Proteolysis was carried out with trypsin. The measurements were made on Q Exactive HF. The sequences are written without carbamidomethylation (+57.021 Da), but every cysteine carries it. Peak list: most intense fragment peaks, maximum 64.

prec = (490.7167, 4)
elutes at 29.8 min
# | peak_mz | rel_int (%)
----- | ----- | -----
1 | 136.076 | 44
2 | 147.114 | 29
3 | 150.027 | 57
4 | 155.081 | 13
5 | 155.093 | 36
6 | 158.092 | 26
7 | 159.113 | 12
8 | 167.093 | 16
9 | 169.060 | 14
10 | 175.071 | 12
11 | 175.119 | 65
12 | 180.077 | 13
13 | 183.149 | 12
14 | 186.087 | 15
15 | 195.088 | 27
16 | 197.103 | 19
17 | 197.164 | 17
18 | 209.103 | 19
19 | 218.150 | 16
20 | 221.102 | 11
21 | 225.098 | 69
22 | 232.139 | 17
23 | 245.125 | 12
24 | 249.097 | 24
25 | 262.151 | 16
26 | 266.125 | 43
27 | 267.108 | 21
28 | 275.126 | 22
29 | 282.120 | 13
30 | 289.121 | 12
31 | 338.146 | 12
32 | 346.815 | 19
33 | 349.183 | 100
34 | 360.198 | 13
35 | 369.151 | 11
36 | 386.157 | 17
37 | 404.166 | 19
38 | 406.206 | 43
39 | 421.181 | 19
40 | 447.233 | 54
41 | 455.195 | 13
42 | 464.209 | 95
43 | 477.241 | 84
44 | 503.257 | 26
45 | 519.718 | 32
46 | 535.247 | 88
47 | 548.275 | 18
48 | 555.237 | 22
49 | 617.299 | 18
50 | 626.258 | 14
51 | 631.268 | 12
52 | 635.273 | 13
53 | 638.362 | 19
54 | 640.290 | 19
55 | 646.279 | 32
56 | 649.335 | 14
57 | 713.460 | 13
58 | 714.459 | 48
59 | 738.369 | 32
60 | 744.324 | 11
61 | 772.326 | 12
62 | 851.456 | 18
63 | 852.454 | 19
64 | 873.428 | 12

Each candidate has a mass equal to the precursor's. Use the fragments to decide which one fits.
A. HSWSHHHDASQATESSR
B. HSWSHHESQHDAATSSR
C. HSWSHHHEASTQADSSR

(C)

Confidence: 99%
Interpreted peaks: 158.092 y1-NH3, 175.119 y1, 197.103 a2, 225.098 b2, 245.125 y2-NH3, 262.151 y2, 338.146 internal HEA, 346.815 b8^3, 349.183 y3, 386.157 internal HHE-H2O, 404.166 internal HHE, 455.195 b7^2, 464.209 y4, 519.718 b8^2, 535.247 y5, 555.237 b9^2, 635.273 b5, 646.279 y6-NH3, 772.326 b6